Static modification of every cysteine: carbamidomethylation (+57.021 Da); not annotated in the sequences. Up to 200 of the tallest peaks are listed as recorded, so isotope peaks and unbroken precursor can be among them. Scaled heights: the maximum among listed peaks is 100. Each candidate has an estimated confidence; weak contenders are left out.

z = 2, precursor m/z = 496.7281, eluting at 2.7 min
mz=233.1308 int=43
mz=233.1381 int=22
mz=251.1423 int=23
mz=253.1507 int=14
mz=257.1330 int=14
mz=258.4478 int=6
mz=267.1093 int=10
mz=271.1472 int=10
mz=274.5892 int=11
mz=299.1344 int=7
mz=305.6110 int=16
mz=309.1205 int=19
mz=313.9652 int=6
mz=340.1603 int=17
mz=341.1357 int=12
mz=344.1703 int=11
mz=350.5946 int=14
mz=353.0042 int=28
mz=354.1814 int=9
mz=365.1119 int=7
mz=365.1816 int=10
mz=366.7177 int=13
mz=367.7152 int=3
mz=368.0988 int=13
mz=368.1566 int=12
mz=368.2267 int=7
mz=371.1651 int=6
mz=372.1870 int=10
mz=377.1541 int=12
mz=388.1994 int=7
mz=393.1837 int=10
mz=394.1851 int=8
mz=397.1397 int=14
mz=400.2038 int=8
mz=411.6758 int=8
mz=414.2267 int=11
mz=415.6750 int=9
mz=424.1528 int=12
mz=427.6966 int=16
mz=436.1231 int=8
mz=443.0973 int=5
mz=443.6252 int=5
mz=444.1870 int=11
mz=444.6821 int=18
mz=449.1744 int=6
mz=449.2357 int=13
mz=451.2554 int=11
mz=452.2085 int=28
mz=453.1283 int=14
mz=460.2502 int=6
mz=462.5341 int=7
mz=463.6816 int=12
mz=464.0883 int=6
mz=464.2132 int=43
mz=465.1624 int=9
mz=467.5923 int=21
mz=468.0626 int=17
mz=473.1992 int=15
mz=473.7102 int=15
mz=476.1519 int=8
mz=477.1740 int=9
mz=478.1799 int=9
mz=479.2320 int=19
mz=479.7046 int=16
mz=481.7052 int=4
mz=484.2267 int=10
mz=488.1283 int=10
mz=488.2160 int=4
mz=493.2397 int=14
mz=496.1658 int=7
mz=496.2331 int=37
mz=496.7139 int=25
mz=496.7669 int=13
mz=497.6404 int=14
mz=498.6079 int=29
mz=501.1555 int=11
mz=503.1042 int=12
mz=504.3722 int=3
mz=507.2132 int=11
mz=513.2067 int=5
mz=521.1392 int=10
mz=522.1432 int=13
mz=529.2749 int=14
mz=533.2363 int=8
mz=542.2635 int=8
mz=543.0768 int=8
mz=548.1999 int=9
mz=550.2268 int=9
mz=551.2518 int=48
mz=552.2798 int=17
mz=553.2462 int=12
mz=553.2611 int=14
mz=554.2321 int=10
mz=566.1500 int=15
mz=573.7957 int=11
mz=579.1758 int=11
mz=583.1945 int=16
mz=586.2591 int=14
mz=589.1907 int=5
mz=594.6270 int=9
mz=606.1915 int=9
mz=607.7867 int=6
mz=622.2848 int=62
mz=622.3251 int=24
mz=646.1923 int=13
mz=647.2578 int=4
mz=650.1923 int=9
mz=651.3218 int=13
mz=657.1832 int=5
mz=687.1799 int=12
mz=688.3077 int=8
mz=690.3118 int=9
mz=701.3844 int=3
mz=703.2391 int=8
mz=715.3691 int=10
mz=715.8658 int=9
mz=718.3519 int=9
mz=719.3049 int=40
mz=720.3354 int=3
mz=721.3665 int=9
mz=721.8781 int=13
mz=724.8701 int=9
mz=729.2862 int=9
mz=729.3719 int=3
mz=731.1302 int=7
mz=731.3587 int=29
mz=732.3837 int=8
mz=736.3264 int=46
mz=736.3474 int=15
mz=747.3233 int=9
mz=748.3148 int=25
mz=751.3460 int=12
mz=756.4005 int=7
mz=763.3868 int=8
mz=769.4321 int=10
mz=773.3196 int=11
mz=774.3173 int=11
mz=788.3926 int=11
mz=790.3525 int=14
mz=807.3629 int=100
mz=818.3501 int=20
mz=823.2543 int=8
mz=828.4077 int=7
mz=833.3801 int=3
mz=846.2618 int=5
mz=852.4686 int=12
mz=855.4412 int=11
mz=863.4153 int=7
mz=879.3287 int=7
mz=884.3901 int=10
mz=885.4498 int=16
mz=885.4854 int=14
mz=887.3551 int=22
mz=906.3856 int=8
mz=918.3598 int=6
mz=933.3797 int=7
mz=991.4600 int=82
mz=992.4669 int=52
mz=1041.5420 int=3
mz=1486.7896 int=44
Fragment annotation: 371.1651 = b4; 393.1837 = y3; 452.2085 = y9-H2O++; 464.2132 = y4; 488.2160 = precursor-NH3++; 533.2363 = y5-H2O; 551.2518 = y5; 622.2848 = y6; 719.3049 = y7-NH3; 736.3264 = y7; 790.3525 = y8-NH3; 807.3629 = y8
Putative peptide: ANANASAMDK
Match probability: 99%
Formula: C38H65N13O16S; Calculated monoisotopic mass: 991.4393 Da; Error: +2.4 ppm; Explained intensity: 18%; Backbone bonds with an ion: 6 of 9; Order not shown by the fragments: A1-N2, M8-K10

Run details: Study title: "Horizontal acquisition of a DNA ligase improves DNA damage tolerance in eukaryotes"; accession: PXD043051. Biological source: Adineta vaga. Sample conditions: material: whole animal soluble protein extract. The digesting enzyme was trypsin. Acquisition was done on timsTOF Pro.